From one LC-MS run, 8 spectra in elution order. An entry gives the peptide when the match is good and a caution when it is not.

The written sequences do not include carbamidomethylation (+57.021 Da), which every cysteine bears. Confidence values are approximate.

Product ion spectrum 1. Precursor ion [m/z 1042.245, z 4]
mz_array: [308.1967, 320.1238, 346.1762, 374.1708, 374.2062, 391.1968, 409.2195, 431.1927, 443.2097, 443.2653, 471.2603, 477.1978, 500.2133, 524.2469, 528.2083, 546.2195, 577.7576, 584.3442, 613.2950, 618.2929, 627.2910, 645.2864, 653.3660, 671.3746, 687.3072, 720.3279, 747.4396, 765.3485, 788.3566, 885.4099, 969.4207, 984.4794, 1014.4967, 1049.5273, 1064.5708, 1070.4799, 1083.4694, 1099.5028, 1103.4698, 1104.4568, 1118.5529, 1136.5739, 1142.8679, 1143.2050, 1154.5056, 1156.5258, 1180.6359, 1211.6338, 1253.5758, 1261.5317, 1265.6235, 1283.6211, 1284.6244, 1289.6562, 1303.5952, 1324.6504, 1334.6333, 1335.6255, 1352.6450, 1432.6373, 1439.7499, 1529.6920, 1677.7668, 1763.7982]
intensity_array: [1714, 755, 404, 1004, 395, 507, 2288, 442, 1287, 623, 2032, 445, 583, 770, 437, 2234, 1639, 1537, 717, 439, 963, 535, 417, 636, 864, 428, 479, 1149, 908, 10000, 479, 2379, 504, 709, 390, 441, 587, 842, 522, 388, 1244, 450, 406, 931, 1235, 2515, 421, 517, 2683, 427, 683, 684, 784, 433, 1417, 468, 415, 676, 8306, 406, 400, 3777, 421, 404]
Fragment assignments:
- 885.4099: y7
- 1352.6450: b13
- 1529.6920: y13
- 1253.5758: b12
- 1156.5258: y10
- 984.4794: y8
- 409.2195: y3
- 546.2195: int. PEFGD
- 471.2603: int. PPIY
- 308.1967: int. PPI
- 577.7576: b11++
- 584.3442: int. PPIYL
- 1303.5952: y11
- 443.2097: y7++
- 1154.5056: b11
- 765.3485: y13++
- 374.1708: int. FPE
- 627.2910: b12++
- 788.3566: y6
- 687.3072: y5
- 1099.5028: y9
- 524.2469: y4
- 320.1238: int. FGD
- 1335.6255: b13-NH3
- 671.3746: int. PPIYLS
- 1083.4694: b10
- 645.2864: int. PEFGDV
- 969.4207: b9
- 1324.6504: a13
- 477.1978: int. PTYD
- 431.1927: int. PEFG
- 1334.6333: b13-H2O
- 1432.6373: y12
- 1763.7982: y15
- 374.2062: int. PIY
Candidates, best first:
1) TGIETDSQHNAVVPPIYLSTNYSFPEFGDVPTYDYAR via the M+2 peak	0.85
2) TGIETDSQHNAVVPPIYLSTN(+0.98)YSFPEFGDVPTYDYAR via the M+1 peak	0.05

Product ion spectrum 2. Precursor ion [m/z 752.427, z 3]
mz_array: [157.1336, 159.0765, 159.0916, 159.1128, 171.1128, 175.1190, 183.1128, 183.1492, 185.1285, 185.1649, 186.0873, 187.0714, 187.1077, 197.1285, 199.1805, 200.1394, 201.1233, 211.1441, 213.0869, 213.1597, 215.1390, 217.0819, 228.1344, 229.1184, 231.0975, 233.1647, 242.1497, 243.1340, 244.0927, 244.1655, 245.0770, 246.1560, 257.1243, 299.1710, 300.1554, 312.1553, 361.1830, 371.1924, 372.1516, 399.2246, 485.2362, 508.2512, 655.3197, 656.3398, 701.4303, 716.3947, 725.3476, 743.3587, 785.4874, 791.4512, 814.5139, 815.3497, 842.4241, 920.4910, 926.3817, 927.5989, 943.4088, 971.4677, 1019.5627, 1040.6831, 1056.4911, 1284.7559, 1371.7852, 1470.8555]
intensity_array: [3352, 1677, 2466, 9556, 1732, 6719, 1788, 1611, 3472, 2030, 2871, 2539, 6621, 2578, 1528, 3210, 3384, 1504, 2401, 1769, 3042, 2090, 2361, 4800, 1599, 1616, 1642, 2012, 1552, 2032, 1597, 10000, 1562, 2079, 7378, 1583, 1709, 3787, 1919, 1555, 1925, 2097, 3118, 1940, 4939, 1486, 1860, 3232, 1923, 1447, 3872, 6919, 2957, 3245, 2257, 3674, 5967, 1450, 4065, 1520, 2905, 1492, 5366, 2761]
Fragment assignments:
- 159.1128: a2
- 300.1554: int. IDA
- 175.1190: y1
- 187.1077: b2
- 1371.7852: y12
- 701.4303: y6
- 814.5139: y7
- 927.5989: y8
- 1470.8555: y13
- 299.1710: int. GQL
- 372.1516: int. DAGQ
- 257.1243: int. AGQ
- 399.2246: int. VIDA
- 244.0927: int. DAG
- 1040.6831: y9
- 1284.7559: y11
Candidates, best first:
1) SVIDAGQLVSDEIILGLVKER via the M+1 peak	0.90

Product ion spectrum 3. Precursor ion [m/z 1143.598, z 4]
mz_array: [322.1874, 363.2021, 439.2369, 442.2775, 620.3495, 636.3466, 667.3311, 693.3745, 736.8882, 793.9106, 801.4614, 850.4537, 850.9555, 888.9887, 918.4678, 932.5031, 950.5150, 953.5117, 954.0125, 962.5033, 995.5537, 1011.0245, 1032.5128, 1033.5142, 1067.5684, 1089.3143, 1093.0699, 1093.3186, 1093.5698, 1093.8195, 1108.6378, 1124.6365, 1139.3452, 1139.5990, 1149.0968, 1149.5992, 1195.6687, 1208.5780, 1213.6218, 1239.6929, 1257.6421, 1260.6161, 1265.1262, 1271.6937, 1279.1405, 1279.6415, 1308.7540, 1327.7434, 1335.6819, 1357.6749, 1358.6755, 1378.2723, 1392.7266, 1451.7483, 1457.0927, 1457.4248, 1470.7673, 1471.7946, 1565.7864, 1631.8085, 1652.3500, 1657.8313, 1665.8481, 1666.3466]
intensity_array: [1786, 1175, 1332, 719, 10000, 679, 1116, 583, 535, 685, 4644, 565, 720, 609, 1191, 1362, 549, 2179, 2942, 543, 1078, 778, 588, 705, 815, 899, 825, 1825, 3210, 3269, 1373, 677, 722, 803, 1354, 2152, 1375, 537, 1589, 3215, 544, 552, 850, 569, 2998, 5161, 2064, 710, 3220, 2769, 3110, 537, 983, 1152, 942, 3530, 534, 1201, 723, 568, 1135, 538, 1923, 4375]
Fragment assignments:
- 620.3495: y11++
- 1279.6415: y21++ M+1
- 801.4614: y7
- 1666.3466: b28++ M+1
- 1457.4248: y37+++ M+1
- 1093.8195: y37++++ M+3
- 1335.6819: y22++
- 1239.6929: y11
- 1093.5698: y37++++ M+2
- 1279.1405: y21++
- 954.0125: y16++ M+1
- 953.5117: y16++
- 1149.5992: y19++ M+1
- 1308.7540: b12
- 1665.8481: b28++
- 1093.3186: y37++++ M+1
- 1213.6218: y20++
- 1195.6687: b11
- 932.5031: y8
- 1149.0968: y19++
- 439.2369: int. PPLM
- 1457.0927: y37+++
- 1093.0699: y37++++
- 1067.5684: y18++
- 1011.0245: y17++
- 442.2775: y4
- 1124.6365: b10
- 888.9887: y15++
- 950.5150: b17++
Candidates, best first:
1) TVPTLVDRELALYNSNIIMEYLDERFPHPPLMPVYPVAR via the M+2 peak	0.80
2) TVPTLVDRELALYN(+0.98)SNIIMEYLDERFPHPPLMPVYPVAR via the M+1 peak	0.05
3) TVPTLVDRELALYNSN(+0.98)IIMEYLDERFPHPPLMPVYPVAR via the M+1 peak	0.05

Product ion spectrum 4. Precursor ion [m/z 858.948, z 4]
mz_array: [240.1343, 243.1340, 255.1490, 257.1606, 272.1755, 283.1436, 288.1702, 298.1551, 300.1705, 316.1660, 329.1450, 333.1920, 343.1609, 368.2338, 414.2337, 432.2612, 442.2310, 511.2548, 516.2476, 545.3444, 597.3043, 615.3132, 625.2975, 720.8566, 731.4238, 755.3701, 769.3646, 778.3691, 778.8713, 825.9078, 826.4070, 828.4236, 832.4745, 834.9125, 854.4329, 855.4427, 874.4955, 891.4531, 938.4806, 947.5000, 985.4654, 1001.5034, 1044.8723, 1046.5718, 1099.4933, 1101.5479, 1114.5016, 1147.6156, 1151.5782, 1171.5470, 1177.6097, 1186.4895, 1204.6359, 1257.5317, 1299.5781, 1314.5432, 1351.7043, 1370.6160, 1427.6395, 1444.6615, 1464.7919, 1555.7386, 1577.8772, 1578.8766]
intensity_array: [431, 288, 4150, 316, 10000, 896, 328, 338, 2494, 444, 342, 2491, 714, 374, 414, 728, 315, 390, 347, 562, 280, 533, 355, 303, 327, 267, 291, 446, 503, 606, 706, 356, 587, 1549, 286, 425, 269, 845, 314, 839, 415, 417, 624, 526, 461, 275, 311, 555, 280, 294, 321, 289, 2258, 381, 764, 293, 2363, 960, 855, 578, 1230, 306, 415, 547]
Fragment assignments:
- 272.1755: a2
- 300.1705: b2
- 333.1920: y2
- 1351.7043: y11
- 1204.6359: y10
- 1464.7919: y12
- 947.5000: y7
- 432.2612: y3
- 343.1609: int. LDN
- 1044.8723: y28+++
- 832.4745: y6
- 545.3444: y4
- 1147.6156: y9
- 1578.8766: y13 M+1
- 1046.5718: y8
- 316.1660: y2-NH3
- 1577.8772: y13
- 625.2975: b5-NH3
- 516.2476: int. DTWL
- 329.1450: int. DNV
- 731.4238: y5
- 257.1606: int. AGK
- 442.2310: int. LDNV
- 854.4329: precursor-NH3++++
Candidates, best first:
1) WILDNVEGAREDAEAGKLLFGTVDTWLVWK via the M+1 peak	0.90

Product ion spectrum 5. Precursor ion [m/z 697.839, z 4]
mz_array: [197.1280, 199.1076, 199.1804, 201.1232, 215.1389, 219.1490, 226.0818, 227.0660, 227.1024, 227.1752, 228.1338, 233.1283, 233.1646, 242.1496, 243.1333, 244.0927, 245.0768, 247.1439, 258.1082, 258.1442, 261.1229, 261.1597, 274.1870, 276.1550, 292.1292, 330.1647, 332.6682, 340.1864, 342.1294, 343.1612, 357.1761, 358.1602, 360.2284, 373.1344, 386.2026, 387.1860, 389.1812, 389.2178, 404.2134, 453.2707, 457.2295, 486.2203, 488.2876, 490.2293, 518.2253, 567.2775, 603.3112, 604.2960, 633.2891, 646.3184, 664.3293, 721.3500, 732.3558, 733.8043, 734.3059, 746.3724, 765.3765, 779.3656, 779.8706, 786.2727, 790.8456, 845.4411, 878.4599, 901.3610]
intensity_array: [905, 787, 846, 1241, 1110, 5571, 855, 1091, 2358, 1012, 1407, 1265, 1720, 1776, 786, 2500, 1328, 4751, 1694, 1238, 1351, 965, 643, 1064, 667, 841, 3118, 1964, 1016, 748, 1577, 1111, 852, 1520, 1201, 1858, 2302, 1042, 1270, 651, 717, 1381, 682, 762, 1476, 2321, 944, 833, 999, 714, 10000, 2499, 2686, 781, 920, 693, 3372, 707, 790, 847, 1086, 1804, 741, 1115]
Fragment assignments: -
Candidates, best first: no confident match

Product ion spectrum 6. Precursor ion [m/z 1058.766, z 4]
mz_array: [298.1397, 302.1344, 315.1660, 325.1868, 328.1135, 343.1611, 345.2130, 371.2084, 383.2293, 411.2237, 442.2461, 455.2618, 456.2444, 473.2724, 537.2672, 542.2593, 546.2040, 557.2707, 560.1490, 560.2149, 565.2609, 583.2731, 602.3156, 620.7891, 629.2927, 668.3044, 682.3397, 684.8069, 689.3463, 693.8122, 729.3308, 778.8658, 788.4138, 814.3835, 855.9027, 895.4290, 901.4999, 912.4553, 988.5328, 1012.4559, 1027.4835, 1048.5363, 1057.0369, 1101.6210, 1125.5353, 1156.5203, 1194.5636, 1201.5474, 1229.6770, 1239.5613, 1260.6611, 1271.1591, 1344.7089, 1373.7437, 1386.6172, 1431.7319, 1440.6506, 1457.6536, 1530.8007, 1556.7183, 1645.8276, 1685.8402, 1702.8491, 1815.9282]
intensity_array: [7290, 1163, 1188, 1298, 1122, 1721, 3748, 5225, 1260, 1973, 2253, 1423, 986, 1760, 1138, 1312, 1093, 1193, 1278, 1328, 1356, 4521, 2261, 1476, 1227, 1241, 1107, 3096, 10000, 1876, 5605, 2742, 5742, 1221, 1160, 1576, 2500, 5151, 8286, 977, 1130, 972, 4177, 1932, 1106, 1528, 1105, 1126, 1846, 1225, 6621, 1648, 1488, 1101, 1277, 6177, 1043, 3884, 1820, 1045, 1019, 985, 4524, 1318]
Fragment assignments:
- 689.3463: y6
- 988.5328: y9
- 298.1397: int. PEA
- 1431.7319: y13
- 788.4138: y7
- 371.2084: b3
- 912.4553: b8
- 1702.8491: y16
- 583.2731: int. PEALGD
- 1057.0369: y20++
- 1457.6536: b13
- 345.2130: y3
- 901.4999: y8
- 602.3156: y5
- 442.2461: b4
- 411.2237: int. PEAL
- 1101.6210: y10
- 1229.6770: y11
- 1530.8007: y14
- 473.2724: y4
- 343.1611: int. NID
- 895.4290: b8-NH3
- 1156.5203: b10
- 1344.7089: y12
- 455.2618: y4-H2O
- 1815.9282: y17
- 1386.6172: b12
- 668.3044: b6-NH3
- 1239.5613: b11-H2O
- 557.2707: b5
- 302.1344: int. TEA
- 1027.4835: b9
- 1556.7183: b14
- 1645.8276: y15
- 456.2444: y4-NH3
Candidates, best first:
1) AWLADQNIDETEAVATLGSMPEALGDVSDQLSLVSEQTPK via the M+3 peak	0.99

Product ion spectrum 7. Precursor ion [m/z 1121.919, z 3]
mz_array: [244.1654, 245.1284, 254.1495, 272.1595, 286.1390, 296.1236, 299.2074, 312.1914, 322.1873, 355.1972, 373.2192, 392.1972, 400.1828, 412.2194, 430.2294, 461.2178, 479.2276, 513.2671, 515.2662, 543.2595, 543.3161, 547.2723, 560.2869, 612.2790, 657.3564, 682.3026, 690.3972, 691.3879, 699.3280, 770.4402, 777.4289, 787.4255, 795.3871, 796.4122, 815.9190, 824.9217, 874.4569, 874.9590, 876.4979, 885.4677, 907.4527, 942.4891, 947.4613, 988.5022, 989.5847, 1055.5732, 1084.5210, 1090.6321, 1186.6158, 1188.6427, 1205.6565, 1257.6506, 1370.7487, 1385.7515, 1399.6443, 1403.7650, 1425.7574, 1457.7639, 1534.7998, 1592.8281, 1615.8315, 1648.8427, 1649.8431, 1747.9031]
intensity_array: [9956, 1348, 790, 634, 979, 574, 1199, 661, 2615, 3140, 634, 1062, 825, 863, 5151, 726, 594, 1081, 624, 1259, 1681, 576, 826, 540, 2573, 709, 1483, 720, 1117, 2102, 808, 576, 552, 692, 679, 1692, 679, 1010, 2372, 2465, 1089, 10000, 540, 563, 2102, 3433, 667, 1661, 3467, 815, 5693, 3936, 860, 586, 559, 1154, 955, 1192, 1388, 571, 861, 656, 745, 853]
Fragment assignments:
- 942.4891: y9
- 244.1654: y2
- 1205.6565: b11
- 430.2294: y4
- 1257.6506: y12
- 1186.6158: y11
- 1055.5732: y10
- 355.1972: y3-H2O
- 657.3564: y6
- 885.4677: y8
- 876.4979: b8
- 770.4402: y7
- 989.5847: b9
- 824.9217: b16++
- 543.3161: y5
- 1090.6321: b10
- 690.3972: b6
- 1534.7998: b14
- 245.1284: int. PF
- 543.2595: int. PTMGGV
- 299.2074: b3
- 1457.7639: y14
- 1403.7650: b13
- 392.1972: int. PFF
- 874.9590: b17++ M+1
- 286.1390: int. LGD
- 412.2194: y4-H2O
- 1615.8315: y16
- 1747.9031: b17
- 400.1828: int. GDIN
- 777.4289: b7
- 1649.8431: b16 M+1
- 796.4122: b15++
- 815.9190: b16-H2O++
- 874.4569: b17++
- 1648.8427: b16
- 272.1595: y5++
- 479.2276: int. PFFS
- 1385.7515: b13-H2O
- 988.5022: b20-NH3++
Candidates, best first:
1) KGLPFFSVLTDPTMGGVSASLAMLGDINIGEPK via the M+1 peak	0.99

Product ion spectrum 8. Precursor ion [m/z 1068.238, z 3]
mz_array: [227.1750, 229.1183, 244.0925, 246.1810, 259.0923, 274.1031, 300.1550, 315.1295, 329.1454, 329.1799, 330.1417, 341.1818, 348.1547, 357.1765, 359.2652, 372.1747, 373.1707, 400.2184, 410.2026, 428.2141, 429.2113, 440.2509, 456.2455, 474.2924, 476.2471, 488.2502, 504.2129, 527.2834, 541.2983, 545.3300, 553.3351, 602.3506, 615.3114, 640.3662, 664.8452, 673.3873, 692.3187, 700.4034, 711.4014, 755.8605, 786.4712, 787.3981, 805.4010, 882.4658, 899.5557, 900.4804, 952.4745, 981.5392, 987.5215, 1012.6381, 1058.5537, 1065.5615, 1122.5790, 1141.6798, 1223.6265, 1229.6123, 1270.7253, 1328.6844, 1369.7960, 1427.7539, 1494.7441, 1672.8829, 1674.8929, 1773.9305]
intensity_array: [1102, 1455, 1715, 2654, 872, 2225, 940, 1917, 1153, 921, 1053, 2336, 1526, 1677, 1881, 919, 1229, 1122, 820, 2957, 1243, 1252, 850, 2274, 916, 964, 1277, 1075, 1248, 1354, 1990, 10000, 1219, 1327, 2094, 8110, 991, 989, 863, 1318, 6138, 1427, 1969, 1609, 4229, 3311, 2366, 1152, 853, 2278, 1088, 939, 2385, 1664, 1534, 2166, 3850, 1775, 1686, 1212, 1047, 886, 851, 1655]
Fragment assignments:
- 602.3506: y6
- 673.3873: y7
- 786.4712: y8
- 899.5557: y9
- 1270.7253: y12
- 900.4804: b8
- 246.1810: y2
- 341.1818: int. PDK
- 1012.6381: y10
- 474.2924: y4
- 274.1031: int. TGD
- 1229.6123: b12
- 664.8452: b13++
- 553.3351: int. PDKVI
- 315.1295: int. AGAD
- 359.2652: y3
- 1328.6844: b13
- 244.0925: int. GAD
- 1369.7960: y13
- 357.1765: int. GADI
- 1141.6798: y11
- 1773.9305: y17
- 882.4658: b8-H2O
- 348.1547: b3
- 229.1183: int. VE
- 787.3981: b7
- 545.3300: y5
- 640.3662: int. PDKVIS
- 440.2509: int. PDKV
- 373.1707: int. VTGD
- 615.3114: b12++
- 1427.7539: b14
- 227.1750: int. LI
- 1058.5537: b10
- 330.1417: b3-H2O
- 488.2502: int. FPDK
- 300.1550: int. ADI
- 329.1799: int. ISAG
- 372.1747: int. EEL
- 1672.8829: y16
- 259.0923: int. EE
- 987.5215: b9
Candidates, best first:
1) AEFPDKVISAGNVVTGDMVEELILAGADIVK via the M+2 peak	0.99

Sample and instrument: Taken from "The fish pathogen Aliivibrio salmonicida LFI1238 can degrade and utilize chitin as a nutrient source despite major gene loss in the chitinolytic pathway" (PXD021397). Sample species: Aliivibrio salmonicida LFI1238. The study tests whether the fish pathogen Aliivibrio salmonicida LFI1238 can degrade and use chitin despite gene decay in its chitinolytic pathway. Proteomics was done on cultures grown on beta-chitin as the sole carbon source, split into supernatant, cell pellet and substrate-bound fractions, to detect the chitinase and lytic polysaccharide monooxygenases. Sample details: strain: LFI1238; medium: minimal medium with 1% beta-chitin as sole carbon source; time: mid-exponential phase. enzyme=trypsin. Acquisition details: instrument Q Exactive, fragmentation HCD.